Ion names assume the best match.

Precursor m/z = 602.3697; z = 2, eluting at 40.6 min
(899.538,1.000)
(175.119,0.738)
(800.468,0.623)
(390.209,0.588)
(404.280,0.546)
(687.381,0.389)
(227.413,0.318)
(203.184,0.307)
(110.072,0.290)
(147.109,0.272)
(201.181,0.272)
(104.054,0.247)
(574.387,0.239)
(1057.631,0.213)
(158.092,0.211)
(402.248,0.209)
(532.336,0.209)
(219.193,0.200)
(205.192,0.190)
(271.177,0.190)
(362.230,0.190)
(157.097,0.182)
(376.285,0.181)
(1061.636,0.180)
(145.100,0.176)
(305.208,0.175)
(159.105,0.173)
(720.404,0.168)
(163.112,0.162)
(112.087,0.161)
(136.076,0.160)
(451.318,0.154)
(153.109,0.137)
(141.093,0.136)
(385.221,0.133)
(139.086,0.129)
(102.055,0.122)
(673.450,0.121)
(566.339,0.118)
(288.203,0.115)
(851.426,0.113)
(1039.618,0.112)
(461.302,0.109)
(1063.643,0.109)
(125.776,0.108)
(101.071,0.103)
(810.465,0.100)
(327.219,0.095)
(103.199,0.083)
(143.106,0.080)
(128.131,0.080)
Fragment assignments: {"102.055": "Imm-E", "112.087": "Imm-R-NH3", "158.092": "y1-NH3", "175.119": "y1", "271.177": "y2-NH3", "288.203": "y2", "376.285": "a1", "385.221": "y3-NH3", "402.248": "y3", "404.280": "b1", "574.387": "b3", "673.450": "b4", "687.381": "y6", "800.468": "y7"}
What it could be:
- (+304.21)-VLGVENLR (99%)
Formula: C46[13C]7H94N15[15N]O15 | Calculated monoisotopic mass: 1202.7290 Da | Precursor error: -3.4 ppm | Cleavages seen: 7 of 7 | Order taken from the database: none

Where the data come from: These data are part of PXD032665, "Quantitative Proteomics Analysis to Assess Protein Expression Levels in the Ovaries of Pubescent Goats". organism=Capra hircus. Proteins were cut into peptides with trypsin. Spectra were acquired on Q Exactive HF.